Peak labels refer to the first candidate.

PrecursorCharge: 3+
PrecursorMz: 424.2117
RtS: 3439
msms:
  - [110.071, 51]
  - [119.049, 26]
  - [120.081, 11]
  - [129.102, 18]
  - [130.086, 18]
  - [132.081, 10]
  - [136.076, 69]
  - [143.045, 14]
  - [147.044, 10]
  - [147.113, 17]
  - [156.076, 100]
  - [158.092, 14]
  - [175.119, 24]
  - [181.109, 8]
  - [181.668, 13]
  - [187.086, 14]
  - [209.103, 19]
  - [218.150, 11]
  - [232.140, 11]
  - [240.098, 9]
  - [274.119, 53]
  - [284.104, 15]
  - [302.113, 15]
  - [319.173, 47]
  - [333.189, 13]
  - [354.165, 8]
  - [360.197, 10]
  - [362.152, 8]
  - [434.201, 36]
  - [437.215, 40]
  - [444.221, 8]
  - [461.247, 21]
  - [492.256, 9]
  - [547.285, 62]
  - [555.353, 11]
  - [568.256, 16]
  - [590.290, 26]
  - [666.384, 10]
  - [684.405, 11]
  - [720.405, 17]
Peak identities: 175.12 y1 | 232.14 y2 | 333.19 y3 | 461.25 y4 | 590.29 y5 | 209.10 b2 | 437.22 b4 | 568.26 b5 | 158.09 y1-NH3 | 444.22 y4-NH3 | 181.11 a2 | 110.07 imm. H
Likeliest peptide: HALDMLEQTGR
Chance of being right: 99%
Modifications: none | Molecular formula: C52H87N17O18S | Calculated mass: 1269.6136 Da | Cleavages seen: 8 of 10 | Protein match: Serine/threonine-protein kinase PknA (pknA, P9WI83) | Residues: 117-127 | Measured neutral mass: 1269.613 Da | Order not fixed by the main ion series: H1-A2, L3-D4

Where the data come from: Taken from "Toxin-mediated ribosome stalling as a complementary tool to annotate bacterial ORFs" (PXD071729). Source organism: Mycobacterium tuberculosis H37Rv. The protease here was trypsin. Mass spectrometer: Orbitrap Eclipse.